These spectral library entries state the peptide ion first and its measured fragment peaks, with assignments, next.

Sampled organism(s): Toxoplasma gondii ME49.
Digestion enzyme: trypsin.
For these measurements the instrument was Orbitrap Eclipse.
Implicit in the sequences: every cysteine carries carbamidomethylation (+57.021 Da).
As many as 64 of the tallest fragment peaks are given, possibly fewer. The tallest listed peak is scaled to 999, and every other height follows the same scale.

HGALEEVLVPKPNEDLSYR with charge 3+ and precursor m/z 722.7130
mz 110.07 intensity 337 (Imm-H)
mz 115.09 intensity 84
mz 120.08 intensity 172
mz 129.10 intensity 370
mz 136.08 intensity 90 (Imm-Y)
mz 141.10 intensity 124
mz 143.08 intensity 86
mz 167.87 intensity 64
mz 169.10 intensity 199
mz 173.13 intensity 79 (internal LS-CO)
mz 175.12 intensity 160 (y1)
mz 183.15 intensity 120
mz 187.14 intensity 76
mz 195.09 intensity 73 (b2)
mz 201.12 intensity 77 (internal LS)
mz 209.20 intensity 66
mz 211.14 intensity 86
mz 214.12 intensity 189
mz 215.14 intensity 84
mz 226.16 intensity 267 (internal PK)
mz 228.14 intensity 74
mz 230.11 intensity 86
mz 242.15 intensity 87 (internal GAL)
mz 266.12 intensity 92 (b3)
mz 272.17 intensity 121
mz 285.19 intensity 97
mz 313.19 intensity 118
mz 326.17 intensity 147
mz 375.17 intensity 87
mz 386.22 intensity 107
mz 497.24 intensity 116 (y8(2+))
mz 532.31 intensity 88
mz 538.30 intensity 140 (y4)
mz 609.81 intensity 243 (y10(2+))
mz 637.30 intensity 237 (b6)
mz 687.30 intensity 97
mz 695.37 intensity 120
mz 718.30 intensity 245
mz 736.36 intensity 259 (b7)
mz 761.40 intensity 111
mz 803.41 intensity 240
mz 810.40 intensity 99
mz 821.45 intensity 118 (a8)
mz 831.40 intensity 190
mz 832.39 intensity 235
mz 849.45 intensity 434 (b8)
mz 896.42 intensity 110 (y7)
mz 933.49 intensity 128
mz 948.51 intensity 165 (b9)
mz 957.49 intensity 202
mz 967.55 intensity 146
mz 973.47 intensity 254
mz 993.47 intensity 900 (y8)
mz 1032.56 intensity 135
mz 1047.43 intensity 119
mz 1048.45 intensity 102
mz 1102.51 intensity 386
mz 1162.45 intensity 128
mz 1163.46 intensity 283
mz 1218.61 intensity 999 (y10)
mz 1317.70 intensity 107 (y11)
How sure: almost certain, 99%

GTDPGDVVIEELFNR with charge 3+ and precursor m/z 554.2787
mz 102.05 intensity 100 (Imm-E)
mz 113.07 intensity 75
mz 120.08 intensity 143 (Imm-F)
mz 131.08 intensity 112 (a2)
mz 141.07 intensity 264 (b2-H2O)
mz 155.08 intensity 57 (internal PG)
mz 158.09 intensity 33 (y1-NH3)
mz 159.08 intensity 90 (b2)
mz 175.12 intensity 160 (y1)
mz 185.09 intensity 36 (internal DP-CO)
mz 185.16 intensity 35 (internal VI-CO)
mz 197.13 intensity 32
mz 213.09 intensity 36 (internal DP)
mz 213.16 intensity 27 (internal VI)
mz 215.14 intensity 94 (internal IE-CO)
mz 241.08 intensity 43 (internal EE-H2O)
mz 243.13 intensity 107 (internal IE)
mz 256.09 intensity 202 (b3-H2O)
mz 259.09 intensity 70 (internal EE)
mz 270.11 intensity 478 (internal DPG)
mz 272.13 intensity 93 (y2-NH3)
mz 275.16 intensity 31 (y4(2+))
mz 289.16 intensity 234 (y2)
mz 341.18 intensity 242
mz 355.16 intensity 27
mz 369.18 intensity 371 (internal PGDV)
mz 372.18 intensity 97 (internal IEE)
mz 373.17 intensity 37
mz 385.13 intensity 156 (internal DPGD)
mz 419.20 intensity 91 (y3-NH3)
mz 436.23 intensity 727 (y3)
mz 440.25 intensity 84
mz 456.21 intensity 29
mz 468.25 intensity 265 (internal PGDVV)
mz 484.20 intensity 133
mz 525.19 intensity 67 (b6-H2O)
mz 532.29 intensity 34 (y4-NH3)
mz 543.20 intensity 65 (b6)
mz 549.32 intensity 502 (y4)
mz 581.33 intensity 60 (internal PGDVVI)
mz 583.27 intensity 132
mz 624.26 intensity 106 (b7-H2O)
mz 642.27 intensity 415 (b7)
mz 660.35 intensity 65 (y5-H2O)
mz 661.34 intensity 47
mz 678.36 intensity 754 (y5)
mz 694.37 intensity 44 (y12(2+))
mz 696.35 intensity 62
mz 710.37 intensity 55
mz 723.33 intensity 119 (b8-H2O)
mz 741.34 intensity 386 (b8)
mz 789.39 intensity 157 (y6-H2O)
mz 807.40 intensity 999 (y6)
mz 836.41 intensity 38 (b9-H2O)
mz 854.43 intensity 76 (b9)
mz 903.46 intensity 31 (y7-NH3)
mz 920.48 intensity 667 (y7)
mz 983.47 intensity 32 (b10)
mz 1019.55 intensity 280 (y8)
mz 1112.51 intensity 35 (b11)
mz 1113.53 intensity 37
mz 1118.63 intensity 61 (y9)
mz 1233.66 intensity 33 (y10)
mz 1290.68 intensity 52
How sure: almost certain, 99%